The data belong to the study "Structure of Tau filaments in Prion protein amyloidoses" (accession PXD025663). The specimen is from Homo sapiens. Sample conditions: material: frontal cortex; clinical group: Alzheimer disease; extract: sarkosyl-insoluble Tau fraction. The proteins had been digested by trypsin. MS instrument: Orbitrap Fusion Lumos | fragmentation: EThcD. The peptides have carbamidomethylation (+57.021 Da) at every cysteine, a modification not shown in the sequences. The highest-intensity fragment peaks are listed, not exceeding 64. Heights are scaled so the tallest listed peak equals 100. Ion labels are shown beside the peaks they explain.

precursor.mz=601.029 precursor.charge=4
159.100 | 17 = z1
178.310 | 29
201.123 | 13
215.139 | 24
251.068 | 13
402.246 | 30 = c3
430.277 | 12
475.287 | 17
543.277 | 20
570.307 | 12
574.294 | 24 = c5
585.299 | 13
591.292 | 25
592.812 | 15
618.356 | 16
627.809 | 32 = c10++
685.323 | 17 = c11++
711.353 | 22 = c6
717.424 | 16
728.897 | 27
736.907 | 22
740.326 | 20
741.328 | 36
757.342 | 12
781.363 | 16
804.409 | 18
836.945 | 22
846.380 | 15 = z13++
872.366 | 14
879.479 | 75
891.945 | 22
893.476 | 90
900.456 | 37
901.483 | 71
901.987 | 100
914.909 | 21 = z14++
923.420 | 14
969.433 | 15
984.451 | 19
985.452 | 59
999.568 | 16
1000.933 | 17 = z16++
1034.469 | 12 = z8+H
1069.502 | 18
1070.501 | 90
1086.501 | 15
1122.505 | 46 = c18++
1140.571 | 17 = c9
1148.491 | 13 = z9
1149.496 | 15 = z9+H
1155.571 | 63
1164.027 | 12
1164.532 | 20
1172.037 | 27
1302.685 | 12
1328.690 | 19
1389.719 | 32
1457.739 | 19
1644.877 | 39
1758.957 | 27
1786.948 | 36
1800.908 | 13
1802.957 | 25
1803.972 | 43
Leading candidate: RIDDGHRLCNDLMNCVQER, 90%
Modified residues: only the fixed ones | Formula: C94H157N35O33S3 | Theoretical neutral mass: 2400.0845 Da | Matched intensity: 17% | Bonds covered: 7 of 18 | Measured neutral mass: 2400.087 Da | Order taken from the database: R1-D3, D4-G5, R7-C9, L12-E18